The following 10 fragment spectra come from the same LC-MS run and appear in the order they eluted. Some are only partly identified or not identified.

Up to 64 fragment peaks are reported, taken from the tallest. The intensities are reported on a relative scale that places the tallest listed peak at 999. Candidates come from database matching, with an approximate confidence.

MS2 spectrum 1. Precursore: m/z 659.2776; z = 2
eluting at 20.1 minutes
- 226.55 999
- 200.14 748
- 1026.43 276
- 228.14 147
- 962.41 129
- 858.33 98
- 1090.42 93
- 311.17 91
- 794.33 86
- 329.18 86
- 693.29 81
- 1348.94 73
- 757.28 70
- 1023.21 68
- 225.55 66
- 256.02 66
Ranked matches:
  NITMTNM[Oxidation]DM[Oxidation]SK (high, 90%)
Modifications: oxidation on M7 and oxidation on M9; Error: -0.3 ppm; Measured neutral mass: 1316.541 Da
Peak assignments: 200.14 is a_2, 228.14 is b_2, 311.17 is b_3-H2O, 329.18 is b_3, 693.29 is y_6-CH4SO, 757.28 is y_6, 794.33 is y_7-CH4SO, 858.33 is y_7, 1090.42 is y_9

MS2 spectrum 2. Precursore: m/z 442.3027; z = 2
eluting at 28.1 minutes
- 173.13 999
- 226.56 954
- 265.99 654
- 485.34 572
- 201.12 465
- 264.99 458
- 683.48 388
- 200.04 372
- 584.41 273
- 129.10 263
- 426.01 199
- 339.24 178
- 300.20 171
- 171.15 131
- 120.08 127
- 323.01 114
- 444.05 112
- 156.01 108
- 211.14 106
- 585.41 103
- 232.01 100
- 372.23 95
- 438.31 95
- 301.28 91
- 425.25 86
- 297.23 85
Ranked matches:
  SLVVPLKK (high, 85%)
  anything else (very low, 15%)
Modifications: none; Error: +0.7 ppm; Measured neutral mass: 882.591 Da
Peak assignments: 129.10 is y_1-H2O, 173.13 is a_2, 201.12 is b_2, 339.24 is int(PLK), 438.31 is int(VPLK), 485.34 is y_4, 584.41 is y_5, 683.48 is y_6

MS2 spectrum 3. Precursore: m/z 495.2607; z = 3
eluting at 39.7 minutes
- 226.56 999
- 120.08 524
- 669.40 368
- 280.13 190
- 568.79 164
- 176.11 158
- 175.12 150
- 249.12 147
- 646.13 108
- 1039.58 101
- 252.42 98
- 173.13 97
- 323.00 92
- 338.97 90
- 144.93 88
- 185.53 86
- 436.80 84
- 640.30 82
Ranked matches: no reliable match
Measured neutral mass: 1482.760 Da

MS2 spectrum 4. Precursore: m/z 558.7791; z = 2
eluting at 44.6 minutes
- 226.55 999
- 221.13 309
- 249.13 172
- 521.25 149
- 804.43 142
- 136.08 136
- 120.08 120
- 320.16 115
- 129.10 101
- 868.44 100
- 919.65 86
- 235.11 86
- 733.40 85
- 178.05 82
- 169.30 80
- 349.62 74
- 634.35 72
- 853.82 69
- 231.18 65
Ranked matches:
  TFAYIAAGM[Oxidation]R (high, 90%)
Modifications: oxidation on M9; Error: +0.3 ppm; Measured neutral mass: 1115.544 Da
Peak assignments: 120.08 is imm(F), 136.08 is imm(Y), 221.13 is a_2, 249.13 is b_2, 320.16 is b_3, 521.25 is y_5, 733.40 is y_7-CH4SO, 804.43 is y_8-CH4SO, 868.44 is y_8

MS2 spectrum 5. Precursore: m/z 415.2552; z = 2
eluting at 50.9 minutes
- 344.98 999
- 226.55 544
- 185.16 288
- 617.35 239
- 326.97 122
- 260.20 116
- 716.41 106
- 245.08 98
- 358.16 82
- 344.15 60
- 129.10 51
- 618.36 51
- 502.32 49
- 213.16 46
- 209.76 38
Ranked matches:
  LVDELLK (high, 85%)
  anything else (very low, 15%)
Modifications: none; Error: +0.2 ppm; Measured neutral mass: 828.496 Da
Peak assignments: 129.10 is y_1-H2O, 185.16 is a_2, 213.16 is b_2, 260.20 is y_2, 344.15 is int(VDE), 358.16 is int(DEL), 502.32 is y_4, 617.35 is y_5, 716.41 is y_6

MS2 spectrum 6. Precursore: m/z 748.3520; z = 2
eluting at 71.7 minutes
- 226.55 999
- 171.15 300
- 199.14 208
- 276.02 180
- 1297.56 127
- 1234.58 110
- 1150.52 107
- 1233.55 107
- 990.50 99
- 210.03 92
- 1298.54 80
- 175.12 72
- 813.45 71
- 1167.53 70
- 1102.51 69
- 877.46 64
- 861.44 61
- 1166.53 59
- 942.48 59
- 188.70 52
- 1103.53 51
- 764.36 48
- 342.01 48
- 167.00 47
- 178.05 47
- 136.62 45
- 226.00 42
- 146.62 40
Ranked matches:
  VVM[Oxidation]C[Carbamidomethyl]EIDEMVVR (low, 45%)
  VVMC[Carbamidomethyl]EIDEM[Oxidation]VVR (low, 40%)
Measured neutral mass: 1494.689 Da
Peak assignments for the leading candidate: 171.15 is a_2, 175.12 is y_1, 199.14 is b_2, 861.44 is y_7, 990.50 is y_8, 1150.52 is y_9, 1233.55 is y_10-CH4SO, 1297.56 is y_10

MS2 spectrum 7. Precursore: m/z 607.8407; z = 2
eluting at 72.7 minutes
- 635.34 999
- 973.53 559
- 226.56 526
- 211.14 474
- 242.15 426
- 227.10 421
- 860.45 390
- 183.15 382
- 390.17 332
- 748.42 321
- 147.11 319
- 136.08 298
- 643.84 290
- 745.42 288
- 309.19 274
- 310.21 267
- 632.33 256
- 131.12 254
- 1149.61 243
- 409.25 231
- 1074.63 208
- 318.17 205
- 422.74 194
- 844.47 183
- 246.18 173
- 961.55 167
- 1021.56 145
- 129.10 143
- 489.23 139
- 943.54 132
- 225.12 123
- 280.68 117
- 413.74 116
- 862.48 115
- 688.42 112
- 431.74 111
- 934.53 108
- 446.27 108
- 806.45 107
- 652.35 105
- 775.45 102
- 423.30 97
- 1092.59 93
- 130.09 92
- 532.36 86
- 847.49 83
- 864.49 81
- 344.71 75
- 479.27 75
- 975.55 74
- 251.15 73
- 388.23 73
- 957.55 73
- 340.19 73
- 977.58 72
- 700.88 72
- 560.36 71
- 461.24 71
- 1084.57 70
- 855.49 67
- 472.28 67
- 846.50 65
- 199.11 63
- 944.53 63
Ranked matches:
  LQIDLGELGTR (high, 95%)
Modifications: none; Error: +0.2 ppm; Measured neutral mass: 1213.667 Da
Peak assignments: 225.12 is b_2-NH3, 242.15 is b_2, 446.27 is y_4, 632.33 is y_6, 745.42 is y_7, 860.45 is y_8, 973.53 is y_9, 1084.57 is y_10-NH3
Probable second peptide in the scan: IPLVLHGASSVLPEYVK (3+, m/z 608.02): 147.11 is y_1, 211.14 is b_2, 246.18 is y_2, 409.25 is y_3, 423.30 is b_4, 635.34 is y_5, 748.42 is y_6, 847.49 is y_7, 934.53 is y_8, 1021.56 is y_9, 1074.63 is b_11, 1092.59 is y_10, 1149.61 is y_11

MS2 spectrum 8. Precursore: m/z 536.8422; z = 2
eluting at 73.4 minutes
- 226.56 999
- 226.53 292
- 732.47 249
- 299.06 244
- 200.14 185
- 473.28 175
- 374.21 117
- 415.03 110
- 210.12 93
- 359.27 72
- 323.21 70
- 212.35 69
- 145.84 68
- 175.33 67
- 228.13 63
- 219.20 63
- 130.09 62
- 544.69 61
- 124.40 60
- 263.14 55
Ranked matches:
  QVIPYIVLK (moderate, 70%)
  anything else (very low, 30%)
Measured neutral mass: 1071.670 Da
Peak assignments: 130.09 is y_1-NH3, 200.14 is a_2, 210.12 is b_2-H2O, 228.13 is b_2, 323.21 is b_3-H2O, 359.27 is y_3, 374.21 is int(IPY), 473.28 is int(VIPY), 732.47 is y_6

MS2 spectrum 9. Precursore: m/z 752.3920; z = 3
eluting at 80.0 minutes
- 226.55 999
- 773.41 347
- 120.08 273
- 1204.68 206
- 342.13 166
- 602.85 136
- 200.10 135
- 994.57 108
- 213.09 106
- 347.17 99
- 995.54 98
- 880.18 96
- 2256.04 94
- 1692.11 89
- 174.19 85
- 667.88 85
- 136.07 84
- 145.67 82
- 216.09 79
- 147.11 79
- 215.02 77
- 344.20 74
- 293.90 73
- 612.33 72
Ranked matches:
  QAFLSYPDEPLSTGKDVLFK (high, 90%)
Modifications: none; Error: +0.9 ppm; Measured neutral mass: 2254.154 Da
Peak assignments: 120.08 is imm(F), 136.07 is imm(Y), 147.11 is y_1, 200.10 is b_2, 342.13 is int(PDE), 347.17 is b_3, 602.85 is y_11 2+, 773.41 is y_14 2+, 994.57 is y_9, 1204.68 is y_11

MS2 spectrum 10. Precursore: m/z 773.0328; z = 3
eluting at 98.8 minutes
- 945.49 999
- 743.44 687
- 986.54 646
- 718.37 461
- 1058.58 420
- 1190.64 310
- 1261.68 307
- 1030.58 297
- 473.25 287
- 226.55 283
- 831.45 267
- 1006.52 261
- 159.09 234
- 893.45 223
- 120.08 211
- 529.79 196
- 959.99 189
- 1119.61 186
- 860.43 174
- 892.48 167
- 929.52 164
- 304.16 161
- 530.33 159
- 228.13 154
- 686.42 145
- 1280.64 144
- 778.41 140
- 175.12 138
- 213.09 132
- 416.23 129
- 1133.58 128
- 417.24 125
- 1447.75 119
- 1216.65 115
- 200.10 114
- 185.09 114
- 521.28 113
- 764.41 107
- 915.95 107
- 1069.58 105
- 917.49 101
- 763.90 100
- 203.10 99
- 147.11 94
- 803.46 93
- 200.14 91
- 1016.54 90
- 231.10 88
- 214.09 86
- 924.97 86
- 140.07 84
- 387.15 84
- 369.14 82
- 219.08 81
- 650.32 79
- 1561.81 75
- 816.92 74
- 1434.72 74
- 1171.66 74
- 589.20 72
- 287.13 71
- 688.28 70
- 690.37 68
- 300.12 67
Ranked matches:
  ETSSSDVIAM[Oxidation]FM[Oxidation]GWGGVLIER (very high, 99%)
Modifications: oxidation on M10 and oxidation on M12; Error: -0.0 ppm; Measured neutral mass: 2316.077 Da
Peak assignments: 120.08 is imm(F), 159.09 is imm(W), 175.12 is y_1, 203.10 is a_2, 213.09 is b_2-H2O, 231.10 is b_2, 287.13 is y_2-NH3, 300.12 is b_3-H2O, 304.16 is y_2, 387.15 is b_4-H2O, 417.24 is y_3, 530.33 is y_4, 686.42 is y_6, 688.28 is b_7-H2O, 743.44 is y_7, 929.52 is y_8, 986.54 is y_9, 1069.58 is y_10-CH4SO, 1133.58 is y_10, 1216.65 is y_11-CH4SO, 1280.64 is y_11, 1434.72 is y_13-CH4SO

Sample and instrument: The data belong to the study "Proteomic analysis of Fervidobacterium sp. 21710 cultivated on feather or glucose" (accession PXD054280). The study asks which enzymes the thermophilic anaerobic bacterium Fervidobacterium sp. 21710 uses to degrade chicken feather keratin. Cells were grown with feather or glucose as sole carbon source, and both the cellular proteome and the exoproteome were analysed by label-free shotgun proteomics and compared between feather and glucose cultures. Proteins extracted by bead-beating, short SDS-PAGE migration, single band excised, cysteines alkylated, trypsin digestion; peptides analysed on Orbitrap Exploris 480 in data-dependent mode; spectral counting. Sample details: organism: Fervidobacterium sp; strain: DSM 21710; genome: CP126500. The protein sample was treated with trypsin for digestion. The instrument was Orbitrap Exploris 480.